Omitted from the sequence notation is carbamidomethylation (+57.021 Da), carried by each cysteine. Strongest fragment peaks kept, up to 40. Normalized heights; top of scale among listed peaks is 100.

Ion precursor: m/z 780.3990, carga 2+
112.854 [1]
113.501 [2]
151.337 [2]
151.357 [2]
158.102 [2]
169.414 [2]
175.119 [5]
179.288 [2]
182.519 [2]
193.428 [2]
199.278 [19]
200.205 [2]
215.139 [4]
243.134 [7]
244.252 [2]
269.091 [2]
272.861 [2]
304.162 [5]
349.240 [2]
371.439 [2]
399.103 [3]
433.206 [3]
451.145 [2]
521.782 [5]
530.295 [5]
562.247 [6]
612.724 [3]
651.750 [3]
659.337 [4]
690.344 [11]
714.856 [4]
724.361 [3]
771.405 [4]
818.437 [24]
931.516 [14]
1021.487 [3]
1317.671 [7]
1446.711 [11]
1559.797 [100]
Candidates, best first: {"IEEEQLKKEEER": "99%"}
Formula: C65H110N18O26 | Calculated monoisotopic mass: 1558.7839 Da | Error: -0.3 ppm | Intensity explained: 76% | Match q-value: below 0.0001 | Measured neutral mass: 1558.783 Da | Residues whose order the peaks leave open: none
Annotated peaks: 175.119 -> y1; 215.139 -> a2; 243.134 -> b2; 304.162 -> y2; 433.206 -> y3; 521.782 -> y8-NH3++; 530.295 -> y8++; 562.247 -> y4; 659.337 -> y10++; 690.344 -> y5; 714.856 -> y11-H2O++; 818.437 -> y6; 931.516 -> y7; 1317.671 -> y10; 1446.711 -> y11; 1559.797 -> p

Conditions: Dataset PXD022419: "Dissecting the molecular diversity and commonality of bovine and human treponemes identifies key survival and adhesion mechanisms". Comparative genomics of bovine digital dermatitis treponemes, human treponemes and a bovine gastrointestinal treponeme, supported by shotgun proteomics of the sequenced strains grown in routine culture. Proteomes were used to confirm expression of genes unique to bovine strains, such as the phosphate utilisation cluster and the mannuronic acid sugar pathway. Recorded for this sample: organism: Treponema phagedenis; material: cell pellet. Proteolytic enzyme: trypsin. Data acquired on Q Exactive.